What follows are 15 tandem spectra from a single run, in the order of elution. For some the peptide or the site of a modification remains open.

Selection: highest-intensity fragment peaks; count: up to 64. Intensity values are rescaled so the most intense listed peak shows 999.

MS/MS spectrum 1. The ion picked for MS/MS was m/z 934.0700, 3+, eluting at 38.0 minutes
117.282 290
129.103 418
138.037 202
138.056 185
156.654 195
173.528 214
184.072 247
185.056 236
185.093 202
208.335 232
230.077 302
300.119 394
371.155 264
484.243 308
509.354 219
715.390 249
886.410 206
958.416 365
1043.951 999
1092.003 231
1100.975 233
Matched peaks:
ion	m/z
y15++	886.41
y17++	958.42
y19++	1043.95
b2	230.08
y1-H2O	129.10
y20-NH3++	1092.00
internal PDS	300.12
internal PDSA	371.16
internal PDSAL	484.24
Suggested sequence: NDPDSALGNGSGEFSQNSMEEKQETK selected as M+1
ID confidence: 40%
Not ruled out: NDPDSALGN(deam)GSGEFSQNSMEEKQETK (confidence 15%)
A deamidated peptide is hard to tell from a heavier isotope of the unmodified one.
Neutral mass: 2799.188 Da (M+1 peak)

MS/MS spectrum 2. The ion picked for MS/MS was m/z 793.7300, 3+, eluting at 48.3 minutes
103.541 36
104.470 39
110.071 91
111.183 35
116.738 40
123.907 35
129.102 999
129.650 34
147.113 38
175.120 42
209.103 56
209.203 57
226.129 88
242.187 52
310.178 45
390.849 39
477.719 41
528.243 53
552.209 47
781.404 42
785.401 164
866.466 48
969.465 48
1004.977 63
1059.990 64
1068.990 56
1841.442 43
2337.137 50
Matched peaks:
ion	m/z
y1	147.11
y2	310.18
y7	969.47
y12++	781.40
y17++	1068.99
b2	242.19
b8++	477.72
b9++	528.24
y1-H2O	129.10
y17-H2O++	1059.99
immonium H	110.07
Suggested sequence: LKEADEMHTLLQLEC(cam)EKYK selected as M+1
ID confidence: 90%
Theoretical neutral mass: 2377.1658 Da; Matched intensity: 63%; Neutral mass: 2378.168 Da (M+1 peak)

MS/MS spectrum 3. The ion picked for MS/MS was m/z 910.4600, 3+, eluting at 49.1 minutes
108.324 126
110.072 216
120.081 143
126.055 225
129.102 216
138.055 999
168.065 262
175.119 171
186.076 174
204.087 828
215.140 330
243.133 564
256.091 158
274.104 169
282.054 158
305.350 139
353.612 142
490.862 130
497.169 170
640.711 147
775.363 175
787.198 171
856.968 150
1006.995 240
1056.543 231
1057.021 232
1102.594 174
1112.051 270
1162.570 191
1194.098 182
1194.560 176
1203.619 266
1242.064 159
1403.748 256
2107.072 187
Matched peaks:
ion	m/z
y1	175.12
y9	1102.59
y10	1203.62
y12	1403.75
y17++	1007.00
y18++	1056.54
y20++	1194.10
b2	243.13
y19-NH3++	1112.05
a2	215.14
immonium H	110.07
Suggested sequence: ELVM(ox)QVDDEHLSLTDQKDQLSLR selected as M+1
ID confidence: 85%
Theoretical neutral mass: 2727.3385 Da; Matched intensity: 34%; Neutral mass: 2728.358 Da (M+1 peak)

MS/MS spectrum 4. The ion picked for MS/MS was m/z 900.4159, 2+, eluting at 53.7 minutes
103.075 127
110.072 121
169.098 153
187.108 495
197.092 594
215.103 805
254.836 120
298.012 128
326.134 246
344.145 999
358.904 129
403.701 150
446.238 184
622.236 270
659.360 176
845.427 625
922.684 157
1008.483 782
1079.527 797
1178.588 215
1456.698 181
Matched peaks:
ion	m/z
y5	659.36
y7	845.43
y8	1008.48
y9	1079.53
y10	1178.59
y12	1456.70
b2	215.10
b3	344.15
b5	622.24
b2-H2O	197.09
b3-H2O	326.13
a2	187.11
immonium H	110.07
Suggested sequence: (ac)-TAEYDVAYGESHLFR
ID confidence: 85%
Theoretical neutral mass: 1798.8162 Da; Matched intensity: 85%; Neutral mass: 1798.817 Da

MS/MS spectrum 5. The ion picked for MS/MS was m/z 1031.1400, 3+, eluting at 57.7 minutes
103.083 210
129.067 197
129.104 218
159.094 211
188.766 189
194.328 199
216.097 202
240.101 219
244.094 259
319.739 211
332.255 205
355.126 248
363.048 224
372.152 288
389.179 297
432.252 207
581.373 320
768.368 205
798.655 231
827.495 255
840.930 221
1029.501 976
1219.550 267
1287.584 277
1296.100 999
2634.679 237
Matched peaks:
ion	m/z
y4	432.25
y9	1029.50
y24++	1296.10
b2	244.09
b3	372.15
y24-NH3++	1287.58
b3-NH3	355.13
a2	216.10
immonium W	159.09
Suggested sequence: QDQQPGPGEAPHTQAFGEWPWGQELGSR selected as M+1
ID confidence: 55%
Neutral mass: 3090.398 Da (M+1 peak)

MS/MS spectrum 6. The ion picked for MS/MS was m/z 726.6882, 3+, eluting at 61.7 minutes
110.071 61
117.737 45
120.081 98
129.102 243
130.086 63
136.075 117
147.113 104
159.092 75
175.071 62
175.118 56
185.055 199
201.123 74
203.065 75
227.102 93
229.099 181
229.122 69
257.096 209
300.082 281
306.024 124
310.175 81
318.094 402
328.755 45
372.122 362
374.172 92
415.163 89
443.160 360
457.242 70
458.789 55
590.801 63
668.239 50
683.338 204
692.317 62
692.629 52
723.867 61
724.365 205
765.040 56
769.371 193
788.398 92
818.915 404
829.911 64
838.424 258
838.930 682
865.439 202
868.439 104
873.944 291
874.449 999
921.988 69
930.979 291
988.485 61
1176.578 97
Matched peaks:
ion	m/z
y1	175.12
y9	1176.58
y11++	724.37
y12++	788.40
y13++	838.93
y14++	874.45
y15++	930.98
y16++	988.49
b2	203.07
b3	318.09
y13-H2O++	829.91
y14-H2O++	865.44
y15-H2O++	921.99
b2-H2O	185.06
b3-H2O	300.08
a2	175.07
immonium F	120.08
immonium W	159.09
Suggested sequence: DSDLATQN(deam)RPLWQC(cam)FLGR
ID confidence: 65%
Not ruled out: DSDLATQNRPLWQ(deam)C(cam)FLGR (confidence 10%); DSDLATQ(deam)NRPLWQC(cam)FLGR (confidence 5%)
The fragments leave the site open.
Neutral mass: 2177.043 Da

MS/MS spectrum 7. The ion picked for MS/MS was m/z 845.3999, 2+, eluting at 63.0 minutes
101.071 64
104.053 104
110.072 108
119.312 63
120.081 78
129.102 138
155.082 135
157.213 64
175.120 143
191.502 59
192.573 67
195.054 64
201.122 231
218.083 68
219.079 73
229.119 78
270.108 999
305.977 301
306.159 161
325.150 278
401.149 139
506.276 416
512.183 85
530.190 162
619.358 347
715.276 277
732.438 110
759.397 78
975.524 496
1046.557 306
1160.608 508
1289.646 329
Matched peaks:
ion	m/z
y1	175.12
y2	306.16
y4	506.28
y5	619.36
y6	732.44
y8	975.52
y9	1046.56
y10	1160.61
y11	1289.65
b2	155.08
b3	270.11
b4	401.15
b5	530.19
b7	715.28
b5-H2O	512.18
internal TV	201.12
immonium M	104.05
Suggested sequence: (+26)-AGDMENAENILTVMR
ID confidence: 90%
Theoretical neutral mass: 1688.7862 Da; Matched intensity: 76%; Neutral mass: 1688.785 Da

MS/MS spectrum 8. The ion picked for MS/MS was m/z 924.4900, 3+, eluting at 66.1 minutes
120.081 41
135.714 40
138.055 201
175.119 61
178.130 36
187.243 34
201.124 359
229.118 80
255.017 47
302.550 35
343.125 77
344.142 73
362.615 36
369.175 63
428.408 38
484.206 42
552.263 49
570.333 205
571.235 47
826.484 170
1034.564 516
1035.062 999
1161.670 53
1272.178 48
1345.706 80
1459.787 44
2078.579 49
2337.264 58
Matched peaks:
ion	m/z
y1	175.12
y5	570.33
y7	826.48
y11	1345.71
y18++	1034.56
b2	229.12
b3	344.14
b5-H2O	484.21
b6-H2O	571.24
a2	201.12
internal PGVD	369.18
immonium F	120.08
y18++ isotope	1035.06
Suggested sequence: DIDTGSIPGVDQLIEKFDQKPGLQR selected as M+2
ID confidence: 90%
Theoretical neutral mass: 2768.4345 Da; Matched intensity: 76%; Neutral mass: 2770.448 Da (M+2 peak)

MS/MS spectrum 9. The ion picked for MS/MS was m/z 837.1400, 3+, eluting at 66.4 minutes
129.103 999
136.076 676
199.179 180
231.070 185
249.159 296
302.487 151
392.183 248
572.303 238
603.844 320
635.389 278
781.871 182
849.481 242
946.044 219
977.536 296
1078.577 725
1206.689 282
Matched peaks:
ion	m/z
y5	635.39
y7	849.48
y8	977.54
y9	1078.58
y10	1206.69
y10++	603.84
y16++	946.04
b3	392.18
a2	249.16
immonium Y	136.08
Suggested sequence: YLDLLKDTNLIKTQDVFTVIR selected as M+1
ID confidence: 85%
Theoretical neutral mass: 2507.3999 Da; Matched intensity: 65%; Neutral mass: 2508.398 Da (M+1 peak)

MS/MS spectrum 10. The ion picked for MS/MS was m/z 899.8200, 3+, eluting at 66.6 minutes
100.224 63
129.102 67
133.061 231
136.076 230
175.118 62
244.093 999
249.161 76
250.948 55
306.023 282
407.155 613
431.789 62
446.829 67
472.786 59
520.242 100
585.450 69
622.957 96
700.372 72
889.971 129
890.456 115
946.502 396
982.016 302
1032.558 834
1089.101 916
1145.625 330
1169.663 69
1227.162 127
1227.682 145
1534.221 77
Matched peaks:
ion	m/z
y1	175.12
y10	1169.66
y12++	700.37
y15++	889.97
y16++	946.50
y17++	982.02
y18++	1032.56
y19++	1089.10
y20++	1145.63
y21++	1227.16
b2	244.09
b3	407.16
b4	520.24
immonium Y	136.08
Suggested sequence: DQYLLTALELHTELLESGRELPR selected as M+1
ID confidence: 90%
Theoretical neutral mass: 2695.4181 Da; Matched intensity: 78%; Neutral mass: 2696.438 Da (M+1 peak)

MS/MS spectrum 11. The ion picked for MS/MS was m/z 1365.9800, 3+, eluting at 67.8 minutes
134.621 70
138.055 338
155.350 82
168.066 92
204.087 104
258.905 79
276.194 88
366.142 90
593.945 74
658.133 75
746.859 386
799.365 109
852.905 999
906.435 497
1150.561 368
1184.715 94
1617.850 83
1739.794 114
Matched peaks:
ion	m/z
y7	906.44
y13++	746.86
y15++	852.91
y21++	1150.56
Suggested sequence: SSQNSLLSDGFGSNVGEDPQGTLVPDLGLGMDGPYERER selected as M+2
ID confidence: 40%
Not ruled out: SSQNSLLSDGFGSN(deam)VGEDPQGTLVPDLGLGMDGPYERER selected as M+1 (confidence 10%); SSQN(deam)SLLSDGFGSNVGEDPQGTLVPDLGLGMDGPYERER selected as M+1 (confidence 5%)
A deamidated peptide is hard to tell from a heavier isotope of the unmodified one.
Neutral mass: 4094.918 Da (M+2 peak)

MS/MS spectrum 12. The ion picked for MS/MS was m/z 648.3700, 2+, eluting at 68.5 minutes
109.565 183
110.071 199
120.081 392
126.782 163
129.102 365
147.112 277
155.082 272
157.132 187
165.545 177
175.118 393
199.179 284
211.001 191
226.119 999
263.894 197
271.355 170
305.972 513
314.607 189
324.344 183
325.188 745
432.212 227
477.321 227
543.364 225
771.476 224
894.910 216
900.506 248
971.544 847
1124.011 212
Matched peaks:
ion	m/z
y1	175.12
y5	543.36
y7	771.48
y8	900.51
y9	971.54
b2	155.08
b3	226.12
b4	325.19
Suggested sequence: (+26)-AGAVAEEVLAAIR
ID confidence: 85%
Theoretical neutral mass: 1294.7245 Da; Matched intensity: 46%; Neutral mass: 1294.725 Da

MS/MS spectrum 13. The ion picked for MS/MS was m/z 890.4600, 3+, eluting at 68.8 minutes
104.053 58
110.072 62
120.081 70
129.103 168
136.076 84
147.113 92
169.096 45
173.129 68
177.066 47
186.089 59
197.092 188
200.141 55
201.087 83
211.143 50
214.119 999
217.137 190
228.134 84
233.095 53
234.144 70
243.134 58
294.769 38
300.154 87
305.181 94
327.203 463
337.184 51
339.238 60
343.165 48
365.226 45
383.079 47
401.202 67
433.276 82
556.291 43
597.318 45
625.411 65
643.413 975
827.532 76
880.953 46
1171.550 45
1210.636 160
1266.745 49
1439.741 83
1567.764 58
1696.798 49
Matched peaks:
ion	m/z
y1	147.11
y2	234.14
y3	305.18
y4	433.28
y6	643.41
y8	827.53
b2	214.12
b3	327.20
y1-H2O	129.10
b2-NH3	197.09
internal KA	200.14
internal EA	201.09
internal IP	211.14
internal NL	228.13
internal MT	233.10
internal LE	243.13
internal VEA	300.15
internal PLK	339.24
internal TVEA	401.20
immonium M	104.05
immonium F	120.08
immonium Y	136.08
Suggested sequence: VNLMTVEALEEGDYFEAIPLKASK selected as M+2
ID confidence: 90%
Theoretical neutral mass: 2666.3513 Da; Matched intensity: 75%; Neutral mass: 2668.358 Da (M+2 peak)

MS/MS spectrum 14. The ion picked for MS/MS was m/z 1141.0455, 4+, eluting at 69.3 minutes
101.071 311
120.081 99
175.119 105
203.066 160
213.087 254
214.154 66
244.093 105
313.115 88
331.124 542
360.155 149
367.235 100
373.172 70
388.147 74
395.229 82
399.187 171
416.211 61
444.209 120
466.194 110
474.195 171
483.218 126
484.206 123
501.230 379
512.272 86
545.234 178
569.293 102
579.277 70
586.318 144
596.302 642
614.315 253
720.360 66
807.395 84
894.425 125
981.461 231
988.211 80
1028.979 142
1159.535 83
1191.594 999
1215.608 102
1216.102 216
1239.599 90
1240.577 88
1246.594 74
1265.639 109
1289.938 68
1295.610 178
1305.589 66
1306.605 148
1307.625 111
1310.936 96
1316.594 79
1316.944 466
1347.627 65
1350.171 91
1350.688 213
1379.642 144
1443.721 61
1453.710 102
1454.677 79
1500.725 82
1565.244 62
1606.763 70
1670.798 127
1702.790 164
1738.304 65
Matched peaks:
ion	m/z
y1	175.12
y6	720.36
y7	807.40
y8	894.43
y9	981.46
y11	1191.59
y11++	596.30
y21++	1215.61
y24++	1350.17
b2	203.07
b3	331.12
b4	444.21
b5	501.23
b6	614.32
b3-H2O	313.12
b5-H2O	483.22
b5-NH3	484.21
a4	416.21
a6	586.32
internal PD	213.09
internal DQ	244.09
internal PDF	360.16
internal PDFN	474.20
internal PDFNA	545.23
immonium Q	101.07
immonium F	120.08
y21++ isotope	1216.10
Suggested sequence: SDQIGLPDFNAGAM(ox)ENWGLVTYRENSLLFDPLSSSSSNKER
ID confidence: 90%
Theoretical neutral mass: 4560.1503 Da; Matched intensity: 59%; Neutral mass: 4560.153 Da

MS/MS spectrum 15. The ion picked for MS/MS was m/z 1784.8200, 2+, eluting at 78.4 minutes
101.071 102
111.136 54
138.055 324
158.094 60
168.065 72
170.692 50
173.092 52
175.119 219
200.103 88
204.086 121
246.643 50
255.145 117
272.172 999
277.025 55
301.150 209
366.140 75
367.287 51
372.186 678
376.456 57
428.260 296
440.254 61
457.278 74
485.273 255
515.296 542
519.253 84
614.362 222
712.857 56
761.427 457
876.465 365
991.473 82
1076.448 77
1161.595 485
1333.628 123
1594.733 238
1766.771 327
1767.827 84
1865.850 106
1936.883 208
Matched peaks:
ion	m/z
y1	175.12
y2	272.17
y4	428.26
y5	515.30
y6	614.36
y7	761.43
y8	876.47
y9	991.47
y11	1161.60
y13	1333.63
y15	1594.73
y17	1766.77
y18	1865.85
y19	1936.88
b2	173.09
b3	301.15
b4	372.19
b5	485.27
y1-NH3	158.09
y2-NH3	255.15
a5	457.28
internal AQ	200.10
immonium Q	101.07
Suggested sequence: TAQAIFDDSYLGYSVAVGDFNGDGIDDFVSGVPR selected as M+1
ID confidence: 99%
Theoretical neutral mass: 3566.6478 Da; Matched intensity: 83%; Neutral mass: 3567.625 Da (M+1 peak)

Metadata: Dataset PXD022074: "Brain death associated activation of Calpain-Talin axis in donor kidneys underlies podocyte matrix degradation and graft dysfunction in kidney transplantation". Species: Homo sapiens. Recorded for this sample: run type: fraction series; material: kidney cortex biopsy, pooled; fraction: gel slice 06. Proteins were cut into peptides with trypsin. Measured on Q Exactive HF.